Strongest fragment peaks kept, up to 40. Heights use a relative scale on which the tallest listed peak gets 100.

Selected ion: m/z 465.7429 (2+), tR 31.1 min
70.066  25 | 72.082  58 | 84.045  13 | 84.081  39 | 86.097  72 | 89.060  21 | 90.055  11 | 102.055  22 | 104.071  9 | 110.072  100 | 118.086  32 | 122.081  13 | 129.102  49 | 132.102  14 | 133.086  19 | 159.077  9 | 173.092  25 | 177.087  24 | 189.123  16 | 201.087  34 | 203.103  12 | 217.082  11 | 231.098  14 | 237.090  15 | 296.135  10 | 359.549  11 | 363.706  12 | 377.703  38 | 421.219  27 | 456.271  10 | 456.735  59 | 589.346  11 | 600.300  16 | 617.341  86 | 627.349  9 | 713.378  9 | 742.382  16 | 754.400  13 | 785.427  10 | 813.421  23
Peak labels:
y_1: 90.055
y_2: 177.087
b_5: 617.341
b_6: 754.400
b_6 2+: 377.703
b_7 2+: 421.219
y_2-H2O: 159.077
y_3-H2O: 296.135
a_5: 589.346
prec-H2O 2+: 456.735
E-H2O immonium: 84.045
L/I immonium: 86.097
E immonium: 102.055
H immonium: 110.072
Sequence: REFLAHSA
Estimated probability: 0.90
Modifications: none
Calculated mass: 929.4719 Da
Mass error: -0.7 ppm
Matched intensity: 49%
Bonds covered: 3 of 7
From protein: THO complex subunit 3 (THOC3, Q96J01)
Location: 49-56
Organism: Homo sapiens
Order not shown by the fragments: R1-A5

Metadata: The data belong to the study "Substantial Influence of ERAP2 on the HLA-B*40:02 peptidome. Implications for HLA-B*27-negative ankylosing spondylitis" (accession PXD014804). The specimen is from Homo sapiens. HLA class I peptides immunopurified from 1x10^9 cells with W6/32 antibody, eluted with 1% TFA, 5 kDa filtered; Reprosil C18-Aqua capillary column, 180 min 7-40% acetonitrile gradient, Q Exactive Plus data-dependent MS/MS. Sample details: strain: HMy2.C1R transfected with HLA-B*40:02; material: B lymphoblastoid cells; extract: HLA class I-bound peptides (W6/32 immunoaffinity, acid elution). Digestion enzyme: none used. Dissociation method: HCD.